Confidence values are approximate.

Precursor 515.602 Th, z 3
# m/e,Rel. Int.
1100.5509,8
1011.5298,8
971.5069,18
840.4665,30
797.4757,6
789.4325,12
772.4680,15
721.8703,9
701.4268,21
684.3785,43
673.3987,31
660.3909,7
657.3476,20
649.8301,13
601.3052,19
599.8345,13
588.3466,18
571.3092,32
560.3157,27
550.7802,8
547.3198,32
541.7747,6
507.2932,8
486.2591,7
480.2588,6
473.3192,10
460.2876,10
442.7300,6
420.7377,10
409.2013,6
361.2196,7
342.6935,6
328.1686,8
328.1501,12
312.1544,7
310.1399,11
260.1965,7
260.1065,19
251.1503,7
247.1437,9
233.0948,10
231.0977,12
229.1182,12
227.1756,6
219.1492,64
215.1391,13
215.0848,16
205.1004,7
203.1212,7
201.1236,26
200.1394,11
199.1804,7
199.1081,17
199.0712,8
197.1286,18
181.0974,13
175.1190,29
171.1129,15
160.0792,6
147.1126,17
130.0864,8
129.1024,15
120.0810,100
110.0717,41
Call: FVPTEMGVHSVSVR - confident, 99%
Formula: C68H109N19O20S
Cleavages seen: 10 of 13
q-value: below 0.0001
Protein match: Filamin B (flnbl, A0A8C4EKW6)
Position in protein: 2203-2216
Taxon: Dicentrarchus labrax
Observed mass: 1543.784 Da
Stretches of unproven order: F1-V2, G7-V8, S12-V13
Peak labels: [(175.1190, "y1+"), (361.2196, "y3+"), (460.2876, "y4+"), (547.3198, "y5+"), (684.3785, "y6+"), (342.6935, "y6++"), (840.4665, "y8+"), (420.7377, "y8++"), (971.5069, "y9+"), (486.2591, "y9++"), (1100.5509, "y10+"), (550.7802, "y10++"), (601.3052, "y11++"), (649.8301, "y12++"), (247.1437, "b2+"), (541.7747, "y10-H2O++"), (219.1492, "a2+"), (171.1129, "PT-CO internal"), (181.0974, "PT-H2O internal"), (197.1286, "VP internal"), (199.1081, "PT internal"), (231.0977, "TE internal"), (310.1399, "PTE-H2O internal"), (328.1501, "PTE internal"), (110.0717, "imm. H"), (120.0810, "imm. F")]

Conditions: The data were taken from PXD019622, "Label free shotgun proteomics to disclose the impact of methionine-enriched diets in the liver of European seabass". Biological source: Dicentrarchus labrax. Sample details: material: liver; time: 85 days of feeding. enzyme=trypsin. Acquisition instrument: Q Exactive.